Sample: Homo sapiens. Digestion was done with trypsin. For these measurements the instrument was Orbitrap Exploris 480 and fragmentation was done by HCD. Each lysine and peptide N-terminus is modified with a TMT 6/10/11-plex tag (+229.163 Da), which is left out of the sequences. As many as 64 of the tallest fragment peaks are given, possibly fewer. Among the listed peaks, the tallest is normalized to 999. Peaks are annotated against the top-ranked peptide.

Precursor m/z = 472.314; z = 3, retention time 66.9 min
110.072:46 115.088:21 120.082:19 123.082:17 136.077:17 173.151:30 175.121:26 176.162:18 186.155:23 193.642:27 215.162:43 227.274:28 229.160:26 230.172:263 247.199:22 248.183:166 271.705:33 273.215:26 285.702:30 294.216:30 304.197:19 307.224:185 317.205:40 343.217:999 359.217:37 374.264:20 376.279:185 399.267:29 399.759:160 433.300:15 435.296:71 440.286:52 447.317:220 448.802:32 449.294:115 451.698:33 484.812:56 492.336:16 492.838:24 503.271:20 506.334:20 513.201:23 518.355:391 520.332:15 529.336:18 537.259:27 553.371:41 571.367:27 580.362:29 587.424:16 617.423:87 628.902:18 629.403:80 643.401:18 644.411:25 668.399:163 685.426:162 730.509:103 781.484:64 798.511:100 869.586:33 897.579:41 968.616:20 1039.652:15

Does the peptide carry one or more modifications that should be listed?
None.

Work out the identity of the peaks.
193.642,b1++
229.160,b2++
230.172,cleaved tag
285.702,b3++
343.217,b4++
376.279,y1
399.759,b5++
440.286,b2-NH3
447.317,y2
449.294,b6++
484.812,b7++
518.355,y3
520.332,b8++
553.371,b3-NH3
617.423,y4
668.399,b4-NH3
685.426,b4
730.509,y5
781.484,b5-NH3
798.511,b5
869.586,a6
897.579,b6
968.616,b7
1039.652,b8

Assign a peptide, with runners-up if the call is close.
#1 RALDLVAAK: 99%

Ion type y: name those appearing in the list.
y1, y2, y3, y4 and y5.

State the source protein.
26S proteasome non-ATPase regulatory subunit 3 (PSMD3, O43242), residues 201 to 209.

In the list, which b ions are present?
b1, b2, b3, b4, b5, b6, b7 and b8.

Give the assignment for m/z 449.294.
That's b6++ at m/z 449.294, in other words the first 6 residues (RALDLV), charge 2+.